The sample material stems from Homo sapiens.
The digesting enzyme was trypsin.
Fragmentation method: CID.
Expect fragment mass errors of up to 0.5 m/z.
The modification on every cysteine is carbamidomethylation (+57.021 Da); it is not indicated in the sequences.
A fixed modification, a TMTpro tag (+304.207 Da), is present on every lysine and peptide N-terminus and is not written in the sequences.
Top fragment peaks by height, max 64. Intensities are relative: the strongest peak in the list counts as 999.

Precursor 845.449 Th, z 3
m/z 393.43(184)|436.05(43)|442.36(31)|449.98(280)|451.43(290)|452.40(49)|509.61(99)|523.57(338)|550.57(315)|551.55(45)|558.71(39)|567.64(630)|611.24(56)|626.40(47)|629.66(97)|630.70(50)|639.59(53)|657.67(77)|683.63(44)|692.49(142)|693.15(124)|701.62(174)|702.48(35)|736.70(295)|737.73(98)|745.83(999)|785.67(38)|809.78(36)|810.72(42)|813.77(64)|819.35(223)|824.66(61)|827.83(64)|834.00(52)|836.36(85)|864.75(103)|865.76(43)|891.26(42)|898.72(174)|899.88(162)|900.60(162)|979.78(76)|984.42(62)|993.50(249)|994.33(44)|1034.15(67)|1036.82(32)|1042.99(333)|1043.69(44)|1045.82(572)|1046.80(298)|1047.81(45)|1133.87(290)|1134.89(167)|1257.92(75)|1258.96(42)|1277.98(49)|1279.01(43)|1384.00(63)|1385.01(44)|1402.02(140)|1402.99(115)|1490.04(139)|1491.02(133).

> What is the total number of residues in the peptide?
17 amino acid residues.

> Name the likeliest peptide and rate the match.
HSQQLFPDGSPGDQWVK
Estimated probability: 0.99
Other candidates: none found

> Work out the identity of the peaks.
745.83 = y11++; 567.64 = y7++; 1045.82 = b6; 523.57 = b6++; 1042.99 = b16++; 550.57 = y2; 1046.80 = b6 M+1; 736.70 = y3; 451.43 = y1; 1133.87 = y7; 449.98 = b5++; 819.35 = y12++; 393.43 = b4++; 701.62 = b10++; 898.72 = b5; 1134.89 = y7 M+1; 692.49 = b10-H2O++; 1402.02 = b10; 1490.04 = y11; 1491.02 = y11 M+1; 1402.99 = b10 M+1; 864.75 = y4; 737.73 = y3 M+1; 629.66 = b8++ or a3; 836.36 = b13++; 657.67 = b3; 979.78 = y5; 1257.92 = b8; 1384.00 = b10-H2O; 611.24 = y8++; 452.40 = y1 M+1; 1277.98 = y9; 551.55 = y2 M+1; 1385.01 = b10-H2O M+1; 865.76 = y4 M+1; 1279.01 = y9 M+1; 891.26 = b14-H2O++; 1258.96 = b8 M+1; 785.67 = b4; 1036.82 = y6; 442.36 = b1

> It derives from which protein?
m7GpppN-mRNA hydrolase (DCP2, Q8IU60), residues 275 to 291.

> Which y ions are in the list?
y1, y2, y3, y4, y5, y6, y7, y8, y9, y11 and y12.

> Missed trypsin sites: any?
Count: 0.

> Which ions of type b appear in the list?
b1, b3, b4, b5, b6, b8, b10, b13 and b16.